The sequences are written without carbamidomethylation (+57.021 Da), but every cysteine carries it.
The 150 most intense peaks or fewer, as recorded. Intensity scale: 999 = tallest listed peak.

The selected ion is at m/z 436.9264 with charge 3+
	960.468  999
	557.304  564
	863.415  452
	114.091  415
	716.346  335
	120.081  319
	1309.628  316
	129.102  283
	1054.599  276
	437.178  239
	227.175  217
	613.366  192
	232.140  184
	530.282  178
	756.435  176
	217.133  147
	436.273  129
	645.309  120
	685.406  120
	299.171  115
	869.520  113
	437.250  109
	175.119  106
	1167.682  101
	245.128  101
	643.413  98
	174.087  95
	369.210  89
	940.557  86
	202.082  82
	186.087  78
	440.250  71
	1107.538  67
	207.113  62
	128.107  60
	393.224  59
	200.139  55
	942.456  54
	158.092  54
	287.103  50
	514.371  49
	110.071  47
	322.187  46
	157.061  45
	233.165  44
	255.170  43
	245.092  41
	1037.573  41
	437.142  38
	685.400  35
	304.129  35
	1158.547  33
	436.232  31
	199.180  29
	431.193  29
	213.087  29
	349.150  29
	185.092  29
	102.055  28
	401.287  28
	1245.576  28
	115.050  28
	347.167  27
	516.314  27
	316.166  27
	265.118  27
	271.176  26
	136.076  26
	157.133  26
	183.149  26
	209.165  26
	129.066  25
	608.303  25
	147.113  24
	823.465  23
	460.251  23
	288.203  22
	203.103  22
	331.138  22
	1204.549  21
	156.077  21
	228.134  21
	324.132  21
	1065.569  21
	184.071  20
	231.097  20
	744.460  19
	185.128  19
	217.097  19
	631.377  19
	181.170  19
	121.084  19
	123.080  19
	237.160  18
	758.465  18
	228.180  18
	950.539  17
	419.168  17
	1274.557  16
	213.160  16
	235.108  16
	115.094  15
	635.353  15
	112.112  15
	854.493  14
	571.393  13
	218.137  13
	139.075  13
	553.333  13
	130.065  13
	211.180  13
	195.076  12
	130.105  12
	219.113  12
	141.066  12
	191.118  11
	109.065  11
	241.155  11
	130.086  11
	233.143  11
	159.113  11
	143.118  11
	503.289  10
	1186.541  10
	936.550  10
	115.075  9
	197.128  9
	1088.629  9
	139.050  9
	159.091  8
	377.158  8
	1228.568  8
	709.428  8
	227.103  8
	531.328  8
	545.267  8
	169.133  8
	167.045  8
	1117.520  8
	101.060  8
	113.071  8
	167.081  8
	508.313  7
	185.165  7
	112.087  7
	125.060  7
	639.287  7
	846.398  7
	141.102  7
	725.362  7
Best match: [Acetyl]-VINALAKPIDGR
Match confidence: 0.80
Matched peaks: 175.119 is y1; 232.140 is y2; 347.167 is y3; 174.087 is y3++; 460.251 is y4; 557.304 is y5; 685.400 is y6; 756.435 is y7; 869.520 is y8; 940.557 is y9; 1054.599 is y10; 1167.682 is y11; 255.170 is b2; 369.210 is b3; 440.250 is b4; 553.333 is b5; 158.092 is y1-NH3; 1037.573 is y10-NH3; 237.160 is b2-H2O; 114.091 is a1; 227.175 is a2; 299.171 is internal INA; 112.087 is Imm-R-NH3; 115.094 is a1 isotope; 228.180 is a2 isotope; 233.143 is y2 isotope

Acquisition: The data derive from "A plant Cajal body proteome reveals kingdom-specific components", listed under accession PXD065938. Source organism: Nicotiana benthamiana. Formaldehyde-fixed leaves; FANS then FAPS of CoilinA-GFP particles, ultracentrifugation; or TurboID biotin labelling with streptavidin enrichment. SDS-PAGE in-gel digestion, C18 StageTips; nanoLC-MS/MS on Exploris 480 (top20 HCD) or Q Exactive HF (top7). Sample conditions: material: leaf nuclear fractions and isolated Cajal bodies; extract: fluorescence-activated sorted nuclei and particles, crosslink reversed; method: label-free, Orbitrap Exploris 480, top20 HCD; pooled peak list. Peptides were generated by digestion with trypsin. Processing: isotope clusters collapsed and converted to charge 1; other peaks left as measured.